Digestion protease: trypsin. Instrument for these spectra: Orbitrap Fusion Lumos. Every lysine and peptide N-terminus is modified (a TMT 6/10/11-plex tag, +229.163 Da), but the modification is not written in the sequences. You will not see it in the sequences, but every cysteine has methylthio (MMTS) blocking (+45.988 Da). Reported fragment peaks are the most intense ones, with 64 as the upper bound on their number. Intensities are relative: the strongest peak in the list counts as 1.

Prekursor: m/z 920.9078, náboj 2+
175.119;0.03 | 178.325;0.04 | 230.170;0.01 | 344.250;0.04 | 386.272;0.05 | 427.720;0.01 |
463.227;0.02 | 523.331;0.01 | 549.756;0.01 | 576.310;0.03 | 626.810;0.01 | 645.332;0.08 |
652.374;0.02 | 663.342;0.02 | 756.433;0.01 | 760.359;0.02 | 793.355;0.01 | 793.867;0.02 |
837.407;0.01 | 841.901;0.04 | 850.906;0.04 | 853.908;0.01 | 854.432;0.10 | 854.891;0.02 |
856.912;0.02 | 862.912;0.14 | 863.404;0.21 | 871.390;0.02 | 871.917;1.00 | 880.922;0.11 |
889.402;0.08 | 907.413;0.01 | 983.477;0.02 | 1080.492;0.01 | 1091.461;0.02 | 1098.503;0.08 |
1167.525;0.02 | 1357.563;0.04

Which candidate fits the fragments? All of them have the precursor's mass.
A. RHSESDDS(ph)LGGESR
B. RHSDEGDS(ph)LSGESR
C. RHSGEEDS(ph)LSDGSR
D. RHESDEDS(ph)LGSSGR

Best fit: D
The matched b and y ions number 3 for A, 4 for B, 3 for C and 10 for D.

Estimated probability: 99%
Fragment assignments: 175.119 [y_1+] | 230.170 [whole tag] | 386.272 [b_1+] | 463.227 [y_5+] | 523.331 [b_2+] | 549.756 [b_7++] | 576.310 [y_6+] | 645.332 [y_7-H3PO4+] | 652.374 [b_3+] | 760.359 [y_8-H3PO4+] | 837.407 [b_5-NH3+] | 854.432 [b_5+] | 871.917 [p-H3PO4++] | 889.402 [y_9-H3PO4+] | 983.477 [b_6+] | 1080.492 [b_7-H2O+] | 1091.461 [y_11-H3PO4+] | 1098.503 [b_7+] | 1167.525 [b_8-H3PO4+] | 1357.563 [y_13-H3PO4+]